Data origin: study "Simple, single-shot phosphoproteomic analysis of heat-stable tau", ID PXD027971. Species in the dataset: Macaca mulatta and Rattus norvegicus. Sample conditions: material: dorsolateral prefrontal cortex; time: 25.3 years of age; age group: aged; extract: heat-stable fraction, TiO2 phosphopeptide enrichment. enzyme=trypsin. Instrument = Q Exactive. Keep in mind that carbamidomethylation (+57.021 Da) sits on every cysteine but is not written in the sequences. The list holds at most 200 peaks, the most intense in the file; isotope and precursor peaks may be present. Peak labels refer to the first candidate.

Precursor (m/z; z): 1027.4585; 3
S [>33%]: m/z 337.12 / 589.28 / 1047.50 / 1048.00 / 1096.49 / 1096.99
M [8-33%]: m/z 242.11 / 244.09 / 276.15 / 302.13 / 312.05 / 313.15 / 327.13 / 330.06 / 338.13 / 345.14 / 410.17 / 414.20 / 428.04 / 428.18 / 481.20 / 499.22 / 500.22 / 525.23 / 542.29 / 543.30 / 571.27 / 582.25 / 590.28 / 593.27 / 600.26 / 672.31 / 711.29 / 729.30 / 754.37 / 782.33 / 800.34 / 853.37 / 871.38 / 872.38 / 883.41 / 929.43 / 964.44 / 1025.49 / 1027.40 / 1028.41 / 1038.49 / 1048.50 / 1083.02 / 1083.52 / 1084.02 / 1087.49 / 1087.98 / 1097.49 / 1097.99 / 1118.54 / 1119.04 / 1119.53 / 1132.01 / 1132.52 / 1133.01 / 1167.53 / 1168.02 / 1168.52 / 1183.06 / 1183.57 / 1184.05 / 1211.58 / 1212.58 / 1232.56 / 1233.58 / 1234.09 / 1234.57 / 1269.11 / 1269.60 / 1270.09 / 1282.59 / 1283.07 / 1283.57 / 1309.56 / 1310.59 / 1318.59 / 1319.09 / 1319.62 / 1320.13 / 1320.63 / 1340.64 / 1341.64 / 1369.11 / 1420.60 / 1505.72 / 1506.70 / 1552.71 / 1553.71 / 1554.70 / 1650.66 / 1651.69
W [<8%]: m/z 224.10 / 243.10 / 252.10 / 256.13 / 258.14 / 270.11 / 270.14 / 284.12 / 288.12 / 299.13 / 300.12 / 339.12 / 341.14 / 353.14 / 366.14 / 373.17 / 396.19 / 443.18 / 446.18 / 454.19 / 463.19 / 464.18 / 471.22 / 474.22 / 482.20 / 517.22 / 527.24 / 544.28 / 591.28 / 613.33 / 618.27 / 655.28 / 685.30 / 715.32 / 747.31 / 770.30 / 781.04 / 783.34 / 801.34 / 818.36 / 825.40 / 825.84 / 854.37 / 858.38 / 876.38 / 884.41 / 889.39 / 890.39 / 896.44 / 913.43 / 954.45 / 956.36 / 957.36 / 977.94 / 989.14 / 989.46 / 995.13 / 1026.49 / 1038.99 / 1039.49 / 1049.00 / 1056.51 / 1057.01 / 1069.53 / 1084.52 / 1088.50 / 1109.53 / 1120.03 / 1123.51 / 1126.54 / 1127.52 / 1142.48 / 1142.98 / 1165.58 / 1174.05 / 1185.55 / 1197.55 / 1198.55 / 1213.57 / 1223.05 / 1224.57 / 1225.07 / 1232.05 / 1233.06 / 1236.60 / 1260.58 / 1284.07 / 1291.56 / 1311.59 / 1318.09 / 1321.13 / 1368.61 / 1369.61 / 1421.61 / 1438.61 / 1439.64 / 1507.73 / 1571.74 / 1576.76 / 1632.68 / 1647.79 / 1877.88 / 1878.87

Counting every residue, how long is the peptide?
31 amino acid residues.

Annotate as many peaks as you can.
276.15 -> y2 | 589.28 -> y5 | 770.30 -> y6 | 956.36 -> y8 | 1309.56 -> y12 | 655.28 -> y12²⁺ | 1438.61 -> y13 | 1650.66 -> y15 | 825.84 -> y15²⁺ | 1096.49 -> y21²⁺ | 1132.01 -> y22²⁺ | 1167.53 -> y23²⁺ | 1232.05 -> y24²⁺ | 1282.59 -> y25²⁺ | 1318.09 -> y26²⁺ | 1368.61 -> y27²⁺ | 244.09 -> b3 | 345.14 -> b4 | 446.18 -> b5 | 517.22 -> b6 | 618.27 -> b7 | 747.31 -> b8 | 818.36 -> b9 | 889.39 -> b10 | 258.14 -> y2-H2O | 474.22 -> y4-H2O | 571.27 -> y5-H2O | 672.31 -> y6-H3PO4 | 858.38 -> y8-H3PO4 | 929.43 -> y9-H3PO4 | 1211.58 -> y12-H3PO4 | 1291.56 -> y12-H2O | 1340.64 -> y13-H3PO4 | 1420.60 -> y13-H2O | 711.29 -> y13-NH3²⁺ | 1552.71 -> y15-H3PO4 | 1632.68 -> y15-H2O | 1047.50 -> y21-H3PO4²⁺ | 1087.49 -> y21-H2O²⁺ | 1083.02 -> y22-H3PO4²⁺ | 1123.51 -> y22-NH3²⁺ | 1118.54 -> y23-H3PO4²⁺ | 1183.06 -> y24-H3PO4²⁺ | 1223.05 -> y24-H2O²⁺ | 1233.58 -> y25-H3PO4²⁺ | 1269.11 -> y26-H3PO4²⁺ | 1319.62 -> y27-H3PO4²⁺ | 327.13 -> b4-H2O | 428.18 -> b5-H2O | 499.22 -> b6-H2O | 600.26 -> b7-H2O | 729.30 -> b8-H2O | 800.34 -> b9-H2O | 871.38 -> b10-H2O | 1197.55 -> b14-H2O | 270.11 -> internal EGT-H2O | 270.14 -> internal PAT | 284.12 -> internal EPG | 288.12 -> internal EGT | 302.13 -> internal ATE | 373.17 -> internal ATEA | 414.20 -> internal PATGS | 443.18 -> internal PSEE | 542.29 -> internal PATGSK | 500.22 -> b6-H2O+i | 543.30 -> internal PATGSK+i | 590.28 -> y5+i | 591.28 -> y5+2i | 801.34 -> b9-H2O+i | 872.38 -> b10-H2O+i | 890.39 -> b10+i | 957.36 -> y8+i | 1048.00 -> y21-H3PO4²⁺+i | 1048.50 -> y21-H3PO4²⁺+2i | 1049.00 -> y21-H3PO4²⁺+3i | 1083.52 -> y22-H3PO4²⁺+i | 1084.02 -> y22-H3PO4²⁺+2i | 1084.52 -> y22-H3PO4²⁺+3i | 1096.99 -> y21²⁺+i | 1097.49 -> y21²⁺+2i | 1097.99 -> y21²⁺+3i | 1119.04 -> y23-H3PO4²⁺+i | 1119.53 -> y23-H3PO4²⁺+2i | 1120.03 -> y23-H3PO4²⁺+3i | 1132.52 -> y22²⁺+i | 1183.57 -> y24-H3PO4²⁺+i | 1198.55 -> b14-H2O+i | 1212.58 -> y12-H3PO4+i | 1213.57 -> y12-H3PO4+2i | 1232.56 -> y24²⁺+i | 1233.06 -> y24²⁺+2i | 1234.09 -> y25-H3PO4²⁺+i | 1318.59 -> y26²⁺+i | 1319.09 -> y26²⁺+2i | 1320.13 -> y27-H3PO4²⁺+i | 1320.63 -> y27-H3PO4²⁺+2i | 1321.13 -> y27-H3PO4²⁺+3i | 1341.64 -> y13-H3PO4+i | 1369.11 -> y27²⁺+i | 1369.61 -> y27²⁺+2i | 1421.61 -> y13-H2O+i | 1553.71 -> y15-H3PO4+i

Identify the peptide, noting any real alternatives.
GEGTTATEAAPATGSKPDEPGKAGET[Phospho]PSEEK
Estimated confidence: confident, 98%

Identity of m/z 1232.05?
Peak at m/z 1232.05, assigned y24²⁺: the last 24 residues (EAAPATGSKPDEPGKAGETPSEEK), charge 2+.

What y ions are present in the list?
y2, y5, y6, y8, y12, y13, y15, y21, y22, y23, y24, y25, y26 and y27.